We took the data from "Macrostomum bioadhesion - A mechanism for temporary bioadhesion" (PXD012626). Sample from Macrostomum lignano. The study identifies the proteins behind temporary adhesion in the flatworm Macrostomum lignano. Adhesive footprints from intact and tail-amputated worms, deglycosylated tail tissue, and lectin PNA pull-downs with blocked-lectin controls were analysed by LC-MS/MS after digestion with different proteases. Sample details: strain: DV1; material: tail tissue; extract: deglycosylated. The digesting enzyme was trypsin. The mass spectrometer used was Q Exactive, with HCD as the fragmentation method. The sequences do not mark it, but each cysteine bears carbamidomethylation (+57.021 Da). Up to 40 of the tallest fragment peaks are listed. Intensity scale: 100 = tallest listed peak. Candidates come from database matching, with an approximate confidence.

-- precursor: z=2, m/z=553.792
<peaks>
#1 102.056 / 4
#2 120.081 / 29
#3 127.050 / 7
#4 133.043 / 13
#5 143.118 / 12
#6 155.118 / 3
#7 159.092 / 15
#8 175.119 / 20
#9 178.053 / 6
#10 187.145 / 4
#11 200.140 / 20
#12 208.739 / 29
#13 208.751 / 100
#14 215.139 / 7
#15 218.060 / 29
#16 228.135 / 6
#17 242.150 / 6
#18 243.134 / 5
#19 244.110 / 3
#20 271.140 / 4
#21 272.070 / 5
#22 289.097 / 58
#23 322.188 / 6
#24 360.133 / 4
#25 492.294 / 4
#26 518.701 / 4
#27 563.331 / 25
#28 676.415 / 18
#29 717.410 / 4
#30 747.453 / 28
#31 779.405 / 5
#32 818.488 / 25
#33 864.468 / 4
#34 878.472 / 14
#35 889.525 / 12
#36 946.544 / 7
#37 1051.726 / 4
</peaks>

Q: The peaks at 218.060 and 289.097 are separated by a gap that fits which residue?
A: Measured gap 71.037 versus residue mass 71.037: a match to alanine (A).

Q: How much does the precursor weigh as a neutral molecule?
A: 1105.569 Da, obtained as 2 × (m/z − 1.00728).

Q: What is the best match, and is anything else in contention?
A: CGAAAIAGLFR - 99%

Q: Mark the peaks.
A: {"y1": 175.119, "y2": 322.188, "y4": 492.294, "y5": 563.331, "y6": 676.415, "y7": 747.453, "y8": 818.488, "y9": 889.525, "y10": 946.544, "b2": 218.060, "b3": 289.097, "b4": 360.133, "a1": 133.043, "internal IAG": 242.150, "internal GAAA": 271.140, "immonium F": 120.081}